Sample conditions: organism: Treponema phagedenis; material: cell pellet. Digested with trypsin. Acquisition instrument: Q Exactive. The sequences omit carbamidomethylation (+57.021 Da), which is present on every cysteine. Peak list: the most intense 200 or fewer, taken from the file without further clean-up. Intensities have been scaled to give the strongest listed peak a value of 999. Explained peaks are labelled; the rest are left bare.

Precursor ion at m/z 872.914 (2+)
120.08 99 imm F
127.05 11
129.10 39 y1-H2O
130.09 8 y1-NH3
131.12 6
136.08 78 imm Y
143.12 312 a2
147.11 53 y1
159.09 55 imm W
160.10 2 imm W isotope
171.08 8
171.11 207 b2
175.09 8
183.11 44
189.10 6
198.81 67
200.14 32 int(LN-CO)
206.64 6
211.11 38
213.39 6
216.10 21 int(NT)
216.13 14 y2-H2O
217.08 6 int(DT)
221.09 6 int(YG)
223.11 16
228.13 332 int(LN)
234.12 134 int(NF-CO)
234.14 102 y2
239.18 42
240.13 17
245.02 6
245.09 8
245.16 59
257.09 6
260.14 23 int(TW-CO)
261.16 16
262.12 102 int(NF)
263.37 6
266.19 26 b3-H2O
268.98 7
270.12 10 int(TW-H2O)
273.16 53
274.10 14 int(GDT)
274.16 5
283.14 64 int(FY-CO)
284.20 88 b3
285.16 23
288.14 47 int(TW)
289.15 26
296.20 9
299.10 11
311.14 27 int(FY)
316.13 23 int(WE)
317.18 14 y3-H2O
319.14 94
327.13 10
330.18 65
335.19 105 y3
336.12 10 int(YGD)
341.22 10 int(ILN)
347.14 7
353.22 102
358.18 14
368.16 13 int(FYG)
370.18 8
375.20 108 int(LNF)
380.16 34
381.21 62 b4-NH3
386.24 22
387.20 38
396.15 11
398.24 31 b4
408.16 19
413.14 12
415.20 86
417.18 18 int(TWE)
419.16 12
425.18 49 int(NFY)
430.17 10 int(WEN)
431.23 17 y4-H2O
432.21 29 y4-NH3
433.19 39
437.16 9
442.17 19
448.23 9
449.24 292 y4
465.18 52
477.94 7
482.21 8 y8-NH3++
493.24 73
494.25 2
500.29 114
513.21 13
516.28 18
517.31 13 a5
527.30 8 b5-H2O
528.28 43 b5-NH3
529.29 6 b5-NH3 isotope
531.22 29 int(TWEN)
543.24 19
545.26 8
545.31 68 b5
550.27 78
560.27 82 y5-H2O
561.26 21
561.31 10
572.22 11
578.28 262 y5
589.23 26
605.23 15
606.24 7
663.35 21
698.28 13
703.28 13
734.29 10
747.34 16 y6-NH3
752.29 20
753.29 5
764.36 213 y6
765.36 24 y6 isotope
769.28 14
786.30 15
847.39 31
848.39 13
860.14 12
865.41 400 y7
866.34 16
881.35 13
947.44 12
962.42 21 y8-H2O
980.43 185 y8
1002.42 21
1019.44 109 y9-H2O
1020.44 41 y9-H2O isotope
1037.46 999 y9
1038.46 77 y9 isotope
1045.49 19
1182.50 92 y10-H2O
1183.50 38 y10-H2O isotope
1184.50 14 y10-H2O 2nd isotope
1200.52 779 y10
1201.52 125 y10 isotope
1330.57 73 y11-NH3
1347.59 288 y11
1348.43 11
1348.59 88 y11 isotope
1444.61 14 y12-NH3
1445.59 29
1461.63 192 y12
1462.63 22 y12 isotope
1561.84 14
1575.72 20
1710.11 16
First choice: GILNFYGDTWENTSK - 0.99
Chemical formula: C79H113N19O26 | Calculated monoisotopic mass: 1743.8104 Da | Intensity explained: 78% | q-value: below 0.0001 | Observed mass: 1743.813 Da | Residues the ladder does not order: G1-I2